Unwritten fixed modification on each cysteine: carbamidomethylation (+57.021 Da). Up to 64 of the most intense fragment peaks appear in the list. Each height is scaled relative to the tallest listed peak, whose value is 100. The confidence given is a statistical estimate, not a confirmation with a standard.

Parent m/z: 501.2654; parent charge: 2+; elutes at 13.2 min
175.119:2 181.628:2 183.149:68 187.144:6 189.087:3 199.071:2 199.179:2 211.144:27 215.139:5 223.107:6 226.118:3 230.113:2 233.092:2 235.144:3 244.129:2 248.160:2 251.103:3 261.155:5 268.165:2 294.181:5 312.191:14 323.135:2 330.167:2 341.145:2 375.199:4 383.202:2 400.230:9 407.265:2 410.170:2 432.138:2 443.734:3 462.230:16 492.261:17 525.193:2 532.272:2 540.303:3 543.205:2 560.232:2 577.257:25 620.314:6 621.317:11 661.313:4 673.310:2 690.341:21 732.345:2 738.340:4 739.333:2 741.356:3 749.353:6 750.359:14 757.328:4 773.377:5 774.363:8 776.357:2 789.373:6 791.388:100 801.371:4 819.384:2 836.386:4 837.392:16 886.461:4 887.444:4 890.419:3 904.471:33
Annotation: y2+ +NK = 261.16 | y3+ +N = 375.20 | y4+ +S = 462.23 | y5+ +D = 577.26 | y6+ +I = 690.34 | y7+ +T = 791.39 | y8+ +L = 904.47 | b2+ +PL = 211.14 | b3+ +T = 312.19 | b5+ +ID = 540.30 | y2-NH3+ = 244.13 | y4-NH3++ = 223.11 | y5-NH3+ = 560.23 | y6-NH3+ = 673.31 | y7-H2O+ = 773.38 | y7-NH3+ = 774.36 | y8-H2O+ = 886.46 | y8-NH3+ = 887.44 | y8-H2O++ = 443.73 | b3-H2O+ = 294.18 | b4-H2O+ = 407.27 | a2+ = 183.15 | p-H2O++ = 492.26 | int(LT-CO) = 187.14 | int(LT) = 215.14 | int(TID) = 330.17
Call: PLTIDSNNK (firm, 99%)
Modified residues: none
Theoretical neutral mass: 1000.5189 Da
Precursor mass error: -2.7 ppm
Matched intensity: 73%
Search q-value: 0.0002
From protein: Protein DOP1 (DOP1, Q03921)
Location: 7-15
Organism: Saccharomyces cerevisiae
Precursor neutral mass: 1000.516 Da

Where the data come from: Source organism: Saccharomyces cerevisiae. Conditions of this sample: strain: BY4741; material: isolated vacuoles; genotype: vps35 deletion; time: stationary phase. The digesting enzyme was trypsin. Measured on Orbitrap Eclipse (HCD).